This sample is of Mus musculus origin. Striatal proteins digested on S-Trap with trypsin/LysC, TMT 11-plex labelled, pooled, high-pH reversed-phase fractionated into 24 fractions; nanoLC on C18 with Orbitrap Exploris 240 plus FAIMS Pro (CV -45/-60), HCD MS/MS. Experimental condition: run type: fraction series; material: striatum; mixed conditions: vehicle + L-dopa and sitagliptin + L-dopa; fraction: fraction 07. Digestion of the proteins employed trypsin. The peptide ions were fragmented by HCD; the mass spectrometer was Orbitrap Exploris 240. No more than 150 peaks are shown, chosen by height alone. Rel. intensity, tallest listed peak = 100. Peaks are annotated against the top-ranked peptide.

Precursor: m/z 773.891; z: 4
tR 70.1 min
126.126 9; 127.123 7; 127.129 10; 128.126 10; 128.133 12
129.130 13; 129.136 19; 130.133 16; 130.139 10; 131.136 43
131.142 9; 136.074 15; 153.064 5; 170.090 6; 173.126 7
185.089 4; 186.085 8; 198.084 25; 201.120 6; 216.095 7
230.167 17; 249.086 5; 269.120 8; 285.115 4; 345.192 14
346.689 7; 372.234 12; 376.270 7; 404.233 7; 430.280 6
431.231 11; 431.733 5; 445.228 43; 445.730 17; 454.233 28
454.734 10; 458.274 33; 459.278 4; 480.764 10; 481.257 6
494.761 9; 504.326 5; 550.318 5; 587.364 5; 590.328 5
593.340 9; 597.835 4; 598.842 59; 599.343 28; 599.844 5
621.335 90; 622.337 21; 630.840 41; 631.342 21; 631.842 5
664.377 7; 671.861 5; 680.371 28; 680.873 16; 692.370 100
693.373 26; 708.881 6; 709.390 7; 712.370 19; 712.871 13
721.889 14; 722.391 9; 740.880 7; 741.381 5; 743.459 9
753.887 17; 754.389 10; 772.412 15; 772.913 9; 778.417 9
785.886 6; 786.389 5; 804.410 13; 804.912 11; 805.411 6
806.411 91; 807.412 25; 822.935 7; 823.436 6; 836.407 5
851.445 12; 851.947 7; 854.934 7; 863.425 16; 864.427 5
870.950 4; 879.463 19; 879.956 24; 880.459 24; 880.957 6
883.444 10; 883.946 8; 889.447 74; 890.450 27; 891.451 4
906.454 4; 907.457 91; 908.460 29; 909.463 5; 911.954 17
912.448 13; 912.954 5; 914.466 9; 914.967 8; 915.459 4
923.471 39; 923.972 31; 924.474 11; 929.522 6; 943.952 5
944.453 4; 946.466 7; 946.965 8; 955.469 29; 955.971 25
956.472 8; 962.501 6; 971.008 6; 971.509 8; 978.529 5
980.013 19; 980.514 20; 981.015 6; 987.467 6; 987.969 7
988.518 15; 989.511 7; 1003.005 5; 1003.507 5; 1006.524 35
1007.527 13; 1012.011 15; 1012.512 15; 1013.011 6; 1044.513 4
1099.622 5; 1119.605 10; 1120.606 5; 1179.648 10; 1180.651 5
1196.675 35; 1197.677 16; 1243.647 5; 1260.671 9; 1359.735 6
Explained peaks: 376.270 y1 +K[TMT6plex], 504.326 y2 +Q, 404.233 y4²⁺ +RM[Oxidation], 1260.671 y9, 630.840 y9²⁺, 712.370 y10²⁺ +Y, 785.886 y11²⁺ +M[Oxidation], 836.407 y12²⁺ +T, 943.952 y15²⁺ +GGT, 987.467 y16²⁺ +S, 345.192 b1 +[TMT6plex]-D, 458.274 b2 +L, 621.335 b3 +Y, 692.370 b4 +A, 806.411 b5 +N, 907.457 b6 +T, 1006.524 b7 +V, 1119.605 b8 +L, 587.364 y3-CH4SO, 743.459 y4-CH4SO, 372.234 y4-CH4SO²⁺, 929.522 y6-CH4SO, 1099.622 y8-CH4SO, 1196.675 y9-CH4SO, 1243.647 y9-NH3, 598.842 y9-CH4SO²⁺, 1359.735 y10-CH4SO, 680.371 y10-CH4SO²⁺, 753.887 y11-CH4SO²⁺, 804.410 y12-CH4SO²⁺, 911.954 y15-CH4SO²⁺, 955.469 y16-CH4SO²⁺, 889.447 b6-H2O, 988.518 b7-H2O, 430.280 a2, 593.340 a3, 664.377 a4, 778.417 a5, 879.463 a6, 978.529 a7, 173.126 internal TV-CO, 186.085 internal AN, 198.084 internal NT-H2O, 201.120 internal TV, 216.095 internal NT, 249.086 internal TM[Oxidation], 136.074 Imm-Y, 230.167 whole tag, 126.126 reporter ion, 127.123 reporter ion, 127.129 reporter ion, 128.126 reporter ion, 128.133 reporter ion, 129.130 reporter ion, 129.136 reporter ion, 130.133 reporter ion, 130.139 reporter ion, 131.136 reporter ion, 131.142 reporter ion, 459.278 b2+i, 599.343 y9-CH4SO²⁺+i, 599.844 y9-CH4SO²⁺+2i, 622.337 b3+i, 631.342 y9²⁺+i, 631.842 y9²⁺+2i, 680.873 y10-CH4SO²⁺+i, 693.373 b4+i, 712.871 y10²⁺+i, 754.389 y11-CH4SO²⁺+i, 786.389 y11²⁺+i, 804.912 y12-CH4SO²⁺+i, 805.411 y12-CH4SO²⁺+2i, 807.412 b5+i, 890.450 b6-H2O+i, 891.451 b6-H2O+2i, 908.460 b6+i, 909.463 b6+2i, 912.448 y15-CH4SO²⁺+i, 912.954 y15-CH4SO²⁺+2i, 944.453 y15²⁺+i, 955.971 y16-CH4SO²⁺+i, 956.472 y16-CH4SO²⁺+2i, 987.969 y16²⁺+i, 1007.527 b7+i, 1120.606 b8+i, 1197.677 y9-CH4SO+i
What it could be:
1. [TMT6plex]-DLYANTVLSGGTTM[Oxidation]YPGIADRM[Oxidation]QK[TMT6plex] [about even, 50%]
2. [TMT6plex]-DLYANTVLSGGTTM[Oxidation]YPGLADRM[Oxidation]QK[TMT6plex] [about even, 50%]
Mass alone cannot separate the I and L versions.
Measured neutral mass: 3091.535 Da